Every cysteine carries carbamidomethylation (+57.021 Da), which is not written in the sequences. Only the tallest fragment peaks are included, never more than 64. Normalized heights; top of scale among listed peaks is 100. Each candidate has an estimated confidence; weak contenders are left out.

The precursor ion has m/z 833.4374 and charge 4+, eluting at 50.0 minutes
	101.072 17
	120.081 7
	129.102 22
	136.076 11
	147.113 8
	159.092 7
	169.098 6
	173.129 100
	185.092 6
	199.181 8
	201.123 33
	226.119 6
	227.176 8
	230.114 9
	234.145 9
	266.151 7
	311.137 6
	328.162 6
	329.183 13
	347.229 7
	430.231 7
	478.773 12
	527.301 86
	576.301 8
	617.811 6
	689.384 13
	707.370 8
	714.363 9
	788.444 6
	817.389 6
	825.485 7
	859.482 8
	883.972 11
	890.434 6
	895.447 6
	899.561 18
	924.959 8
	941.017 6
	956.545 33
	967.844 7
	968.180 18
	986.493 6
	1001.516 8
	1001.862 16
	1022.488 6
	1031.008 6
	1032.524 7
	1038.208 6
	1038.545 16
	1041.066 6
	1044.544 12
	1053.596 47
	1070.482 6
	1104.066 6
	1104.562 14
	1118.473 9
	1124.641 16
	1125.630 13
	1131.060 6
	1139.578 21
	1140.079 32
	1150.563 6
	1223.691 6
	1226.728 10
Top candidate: SIQTPQSHGTLTAELWDNKVAPPAVLNDISK
Match confidence: very high, 99%
Also possible: none
Mods: none; Formula: C147H236N40O48; Monoisotopic mass: 3329.7256 Da; Mass error: -1.5 ppm; Source protein: Protein PRRC2C (PRRC2C, Q9Y520); Residues: 1977-2007; Species: Homo sapiens
Interpreted peaks:
173.13 a2+
527.30 y10++
1053.60 y10+
201.12 b2+
956.55 y9+
1140.08 b21++ iso1
129.10 y1-H2O+
1139.58 b21++
968.18 y27+++ iso1
101.07 immonium Q
1124.64 y11+
1104.56 b20++ iso1
329.18 b3+
689.38 y6+
478.77 y9++
883.97 y16++
234.15 y2+
230.11 int. QT
859.48 y8+
147.11 y1+
576.30 y5+
1001.52 y28+++
347.23 y3+
159.09 immonium W
266.15 int. APP
967.84 y27+++
430.23 b4+
1104.07 b20++
788.44 y7+
1223.69 y12+
617.81 b12-NH3++
226.12 int. PQ
1131.06 b21-NH3++
169.10 int. AP

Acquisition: The specimen is from Homo sapiens. Sample details: strain: HEK293T; medium: DMEM with 10% fetal calf serum and 2 mM glutamine; method: Q Exactive, HCD, label-free. Digestion of the proteins employed trypsin. Note that fragmentation was by HCD.